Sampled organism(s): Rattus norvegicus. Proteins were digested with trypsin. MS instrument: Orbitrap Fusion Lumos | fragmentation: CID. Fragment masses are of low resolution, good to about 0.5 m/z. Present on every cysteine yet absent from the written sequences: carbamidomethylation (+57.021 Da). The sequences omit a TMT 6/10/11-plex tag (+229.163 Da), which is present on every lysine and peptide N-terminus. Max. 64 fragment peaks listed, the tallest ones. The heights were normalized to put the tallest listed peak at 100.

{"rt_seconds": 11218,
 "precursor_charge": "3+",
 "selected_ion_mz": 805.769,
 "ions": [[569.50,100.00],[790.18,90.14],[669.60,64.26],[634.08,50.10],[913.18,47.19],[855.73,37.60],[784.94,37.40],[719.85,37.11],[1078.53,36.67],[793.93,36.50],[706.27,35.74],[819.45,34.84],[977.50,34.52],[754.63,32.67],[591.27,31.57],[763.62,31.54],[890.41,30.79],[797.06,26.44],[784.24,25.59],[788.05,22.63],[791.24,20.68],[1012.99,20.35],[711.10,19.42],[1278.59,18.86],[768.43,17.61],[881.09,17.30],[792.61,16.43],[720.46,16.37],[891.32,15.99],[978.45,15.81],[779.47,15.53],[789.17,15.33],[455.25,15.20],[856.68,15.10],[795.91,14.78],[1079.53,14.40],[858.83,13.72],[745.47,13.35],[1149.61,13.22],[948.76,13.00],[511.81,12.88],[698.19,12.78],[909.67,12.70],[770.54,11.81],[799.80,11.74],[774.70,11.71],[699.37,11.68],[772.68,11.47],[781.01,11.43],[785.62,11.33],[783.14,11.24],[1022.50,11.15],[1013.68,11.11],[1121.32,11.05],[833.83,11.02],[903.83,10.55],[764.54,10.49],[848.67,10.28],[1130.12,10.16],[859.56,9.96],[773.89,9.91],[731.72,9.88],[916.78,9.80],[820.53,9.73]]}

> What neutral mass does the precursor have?
Subtract 1.00728 from the m/z and multiply the result by 3: 2414.285 Da.

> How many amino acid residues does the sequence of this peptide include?
20 residues.

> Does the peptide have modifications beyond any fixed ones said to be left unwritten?
No modifications to list.

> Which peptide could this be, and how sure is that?
RPTVLILDEATSALDAESER, almost certain

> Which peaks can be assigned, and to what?
455.25 -> a(2) or b(6)^2+, 511.81 -> b(7)^2+, 569.50 -> b(8)^2+, 591.27 -> y(5), 634.08 -> b(9)^2+, 669.60 -> b(10)^2+, 706.27 -> y(6), 711.10 -> b(11)-18^2+, 719.85 -> b(11)^2+, 763.62 -> b(12)^2+, 779.47 -> b(5)-17, 790.18 -> b(13)-18^2+, 799.80 -> prec-18^3+, 819.45 -> y(7), 820.53 -> y(7) isotope, 855.73 -> b(14)^2+, 890.41 -> y(8), 891.32 -> y(8) isotope, 909.67 -> b(6), 913.18 -> b(15)^2+, 916.78 -> y(17)^2+, 948.76 -> b(16)^2+, 977.50 -> y(9), 978.45 -> y(9) isotope, 1012.99 -> b(17)^2+, 1078.53 -> y(10), 1079.53 -> y(10) isotope, 1121.32 -> b(19)^2+, 1149.61 -> y(11), 1278.59 -> y(12)

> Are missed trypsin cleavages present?
There are none.

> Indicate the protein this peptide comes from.
Mitochondrial potassium channel ATP-binding subunit (Abcb8, Q5RKI8), residues 611 to 630.

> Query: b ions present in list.
b6, b7, b8, b9, b10, b11, b12, b14, b15, b16, b17 and b19.

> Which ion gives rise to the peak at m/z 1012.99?
m/z 1012.99 corresponds to b(17)^2+, i.e. the first 17 residues (RPTVLILDEATSALDAE), charge 2+.